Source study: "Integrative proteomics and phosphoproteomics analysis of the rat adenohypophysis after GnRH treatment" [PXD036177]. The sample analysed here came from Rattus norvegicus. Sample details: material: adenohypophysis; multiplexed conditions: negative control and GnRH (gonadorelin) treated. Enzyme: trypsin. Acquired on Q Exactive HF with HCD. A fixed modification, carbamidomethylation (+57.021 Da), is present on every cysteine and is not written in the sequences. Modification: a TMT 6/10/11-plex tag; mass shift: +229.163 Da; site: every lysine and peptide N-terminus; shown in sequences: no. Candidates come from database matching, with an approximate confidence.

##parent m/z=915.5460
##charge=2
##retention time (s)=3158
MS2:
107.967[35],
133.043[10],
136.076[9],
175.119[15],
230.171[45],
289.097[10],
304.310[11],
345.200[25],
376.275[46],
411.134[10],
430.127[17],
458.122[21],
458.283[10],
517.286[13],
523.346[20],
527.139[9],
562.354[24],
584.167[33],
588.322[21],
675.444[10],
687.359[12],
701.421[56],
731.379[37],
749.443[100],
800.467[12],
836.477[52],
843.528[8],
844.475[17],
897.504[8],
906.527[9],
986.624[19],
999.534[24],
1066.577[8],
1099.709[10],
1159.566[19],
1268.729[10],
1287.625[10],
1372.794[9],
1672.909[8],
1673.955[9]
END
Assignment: DIGTDLPTLLWK
Reliability: 0.99
Mods: only the fixed ones; Calculated monoisotopic mass: 1829.0704 Da; Error: +3.8 ppm; Explained intensity: 33%; Bond coverage: 7 of 11; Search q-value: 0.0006; Observed mass: 1829.077 Da; Order not shown by the fragments: G3-D5, P7-L9
Fragment assignments: 376.28 -> y1; 562.35 -> y2; 675.44 -> y3; 986.62 -> y6; 1099.71 -> y7; 1372.79 -> y10; 345.20 -> b1; 458.28 -> b2; 731.38 -> b5; 844.48 -> b6; 1268.73 -> b10; 906.53 -> p-H2O^2+; 230.17 -> intact tag